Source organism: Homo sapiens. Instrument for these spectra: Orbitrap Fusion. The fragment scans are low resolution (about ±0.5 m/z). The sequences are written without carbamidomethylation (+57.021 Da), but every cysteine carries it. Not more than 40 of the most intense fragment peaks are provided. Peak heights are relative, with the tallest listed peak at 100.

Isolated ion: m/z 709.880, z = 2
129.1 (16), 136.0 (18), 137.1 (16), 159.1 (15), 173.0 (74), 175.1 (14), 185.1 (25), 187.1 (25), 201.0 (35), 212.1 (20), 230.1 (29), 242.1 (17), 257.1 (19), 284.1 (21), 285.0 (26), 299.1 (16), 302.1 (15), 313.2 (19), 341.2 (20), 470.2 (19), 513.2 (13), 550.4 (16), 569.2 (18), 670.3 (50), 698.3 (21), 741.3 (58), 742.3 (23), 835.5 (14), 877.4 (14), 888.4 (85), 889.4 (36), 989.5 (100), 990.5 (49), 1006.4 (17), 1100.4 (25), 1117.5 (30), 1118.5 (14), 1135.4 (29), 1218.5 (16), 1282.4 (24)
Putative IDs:
1. SLTQTFATVEVGR[Label:13C(6)15N(4)] (very strong)
Formula: C55[13C]6H101N13[15N]4O21; Theoretical neutral mass: 1417.7441 Da; Matched intensity: 68%; Bonds covered: 11 of 12; Source protein: Deoxynucleotidyltransferase terminal-interacting protein 2 (DNTTIP2, Q5QJE6); Taxon: Homo sapiens; Measured neutral mass: 1417.745 Da; Order taken from the database: S1-L2
Peaks accounted for:
173.0  a2+
185.1  y1+
201.0  b2+
242.1  y2+
284.1  b3-H2O+
302.1  b3+
341.2  y3+
470.2  y4+
513.2  b5-H2O+
550.4  y10-H2O++
569.2  y5+
670.3  y6+
741.3  y7+
742.3  y7+ M+1
888.4  y8+
889.4  y8+ M+1
989.5  y9+
990.5  y9+ M+1
1100.4  y10-NH3+
1117.5  y10+
1118.5  y10+ M+1
1218.5  y11+